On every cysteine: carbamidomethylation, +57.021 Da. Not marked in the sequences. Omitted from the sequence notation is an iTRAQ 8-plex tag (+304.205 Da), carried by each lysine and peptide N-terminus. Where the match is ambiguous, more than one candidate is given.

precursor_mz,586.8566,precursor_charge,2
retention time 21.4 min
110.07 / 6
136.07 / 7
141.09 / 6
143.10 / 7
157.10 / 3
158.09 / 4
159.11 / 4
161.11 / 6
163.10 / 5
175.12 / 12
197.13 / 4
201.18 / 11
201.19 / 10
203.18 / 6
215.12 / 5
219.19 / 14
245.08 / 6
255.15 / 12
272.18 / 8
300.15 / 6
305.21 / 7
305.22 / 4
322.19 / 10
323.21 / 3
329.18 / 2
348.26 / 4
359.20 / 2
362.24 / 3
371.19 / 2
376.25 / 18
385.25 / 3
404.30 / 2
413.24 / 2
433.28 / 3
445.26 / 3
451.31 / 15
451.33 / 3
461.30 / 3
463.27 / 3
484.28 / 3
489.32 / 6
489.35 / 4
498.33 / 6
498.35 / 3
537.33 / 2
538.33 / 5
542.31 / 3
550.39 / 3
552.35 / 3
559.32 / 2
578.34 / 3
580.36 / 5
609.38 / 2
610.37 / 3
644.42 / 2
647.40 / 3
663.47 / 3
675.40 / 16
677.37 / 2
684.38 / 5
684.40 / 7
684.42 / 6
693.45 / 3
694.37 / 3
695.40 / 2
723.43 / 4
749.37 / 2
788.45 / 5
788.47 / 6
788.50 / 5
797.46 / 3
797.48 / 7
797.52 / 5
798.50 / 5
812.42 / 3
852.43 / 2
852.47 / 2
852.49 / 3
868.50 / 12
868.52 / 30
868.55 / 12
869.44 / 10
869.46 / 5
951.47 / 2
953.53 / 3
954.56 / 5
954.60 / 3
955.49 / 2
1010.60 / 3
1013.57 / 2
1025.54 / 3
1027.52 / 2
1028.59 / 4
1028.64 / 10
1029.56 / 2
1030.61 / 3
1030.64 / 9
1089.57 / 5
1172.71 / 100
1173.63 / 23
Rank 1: AIGELIPR (confidence 50%) or AIGEIIPR (confidence 50%)
The sequence fits with Ile and with Leu.
Neutral mass: 1171.699 Da
Assignments (top candidate):
1172.71  prec
376.25  b1
675.40  b4
175.12  y1
255.15  y2-17
272.18  y2
684.40  y6
797.48  y7
498.33  y4
788.47  b5
489.32  b2
348.26  a1
158.09  y1-17
385.25  y3
578.34  prec-17^2
610.37  y5-17
647.40  a4
609.38  y5-18

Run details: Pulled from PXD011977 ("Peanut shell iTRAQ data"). Sample organism: Arachis hypogaea. Sample details: run type: fraction series; material: shell; extract: high-pH reversed-phase peptide fraction; itraq channels: mixed treatment conditions. The protease used was trypsin. Source instrument: TripleTOF 5600.